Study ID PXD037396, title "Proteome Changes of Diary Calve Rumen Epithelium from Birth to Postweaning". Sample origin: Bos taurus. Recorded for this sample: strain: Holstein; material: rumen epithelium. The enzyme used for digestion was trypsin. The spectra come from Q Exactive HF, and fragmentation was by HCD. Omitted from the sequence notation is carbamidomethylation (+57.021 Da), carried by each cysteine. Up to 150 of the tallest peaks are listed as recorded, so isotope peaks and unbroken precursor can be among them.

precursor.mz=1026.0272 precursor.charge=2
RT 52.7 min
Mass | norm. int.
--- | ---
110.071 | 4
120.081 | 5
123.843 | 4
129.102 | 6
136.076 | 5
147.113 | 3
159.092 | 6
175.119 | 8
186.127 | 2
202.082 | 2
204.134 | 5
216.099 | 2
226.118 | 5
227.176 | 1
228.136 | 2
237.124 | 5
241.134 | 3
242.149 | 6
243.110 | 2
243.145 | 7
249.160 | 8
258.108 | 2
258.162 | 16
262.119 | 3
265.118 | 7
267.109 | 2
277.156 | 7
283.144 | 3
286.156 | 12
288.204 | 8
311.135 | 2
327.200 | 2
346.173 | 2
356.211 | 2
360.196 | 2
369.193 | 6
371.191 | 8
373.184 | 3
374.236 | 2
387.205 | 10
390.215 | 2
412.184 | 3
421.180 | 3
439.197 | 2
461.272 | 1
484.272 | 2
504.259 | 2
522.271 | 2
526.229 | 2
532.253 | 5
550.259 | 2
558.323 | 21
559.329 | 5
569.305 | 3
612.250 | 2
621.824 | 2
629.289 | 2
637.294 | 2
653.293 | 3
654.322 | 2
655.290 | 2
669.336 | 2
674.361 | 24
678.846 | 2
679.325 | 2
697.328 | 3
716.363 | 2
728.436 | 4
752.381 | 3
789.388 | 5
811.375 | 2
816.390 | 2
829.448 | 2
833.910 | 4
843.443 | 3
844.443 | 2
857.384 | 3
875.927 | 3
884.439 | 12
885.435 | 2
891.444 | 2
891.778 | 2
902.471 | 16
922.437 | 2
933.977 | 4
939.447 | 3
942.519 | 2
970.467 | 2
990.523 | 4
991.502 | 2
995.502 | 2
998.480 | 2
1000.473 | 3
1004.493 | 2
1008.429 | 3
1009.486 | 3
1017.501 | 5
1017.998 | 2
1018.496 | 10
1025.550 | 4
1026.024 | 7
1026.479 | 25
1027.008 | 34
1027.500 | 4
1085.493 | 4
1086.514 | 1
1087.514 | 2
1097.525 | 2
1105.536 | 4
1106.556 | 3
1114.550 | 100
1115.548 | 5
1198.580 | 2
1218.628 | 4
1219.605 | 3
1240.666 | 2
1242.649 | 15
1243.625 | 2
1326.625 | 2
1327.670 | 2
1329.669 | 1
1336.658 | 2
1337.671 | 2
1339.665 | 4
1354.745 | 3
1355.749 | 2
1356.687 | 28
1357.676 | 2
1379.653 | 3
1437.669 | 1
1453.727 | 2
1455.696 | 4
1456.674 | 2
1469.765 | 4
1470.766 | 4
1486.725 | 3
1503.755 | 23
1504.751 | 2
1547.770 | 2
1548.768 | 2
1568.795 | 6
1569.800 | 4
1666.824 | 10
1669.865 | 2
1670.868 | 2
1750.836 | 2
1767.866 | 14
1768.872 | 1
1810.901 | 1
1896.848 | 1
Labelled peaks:
imm. F	120.081
y1-H2O	129.102
imm. Y	136.076
y1	147.113
y2	204.134
a2	249.160
b2	277.156
y4	374.236
y5	461.272
y6	558.323
y6 iso1	559.329
y8	728.436
b7-NH3	816.390
y9	843.443
y9 iso1	844.443
y10	990.523
p-NH3^2	1017.501
p-NH3^2 iso1	1017.998
p^2	1026.024
y11	1105.536
y12	1218.628
y13-NH3	1329.669
y15	1547.770
y15 iso1	1548.768
Top hit: LYLNSNQLDFDGLPSGIGK (probable, 90%)
PTMs: none
Error: +1.3 ppm
Bond coverage: 12 of 18
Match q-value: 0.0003
Taxon: Bos taurus
Measured neutral mass: 2050.040 Da
Probable second peptide in the scan: WVTYFNKPDIDAWELR (2+, m/z 1027.01): y1 175.119, b2 286.156, y2 288.204, b3 387.205, y5 674.361, b5 697.328, y6 789.388, b6 811.375, y7 902.471, y9 1114.550, y10 1242.649, y11 1356.687, b11 1379.653, y12 1503.755, y13 1666.824, y14 1767.866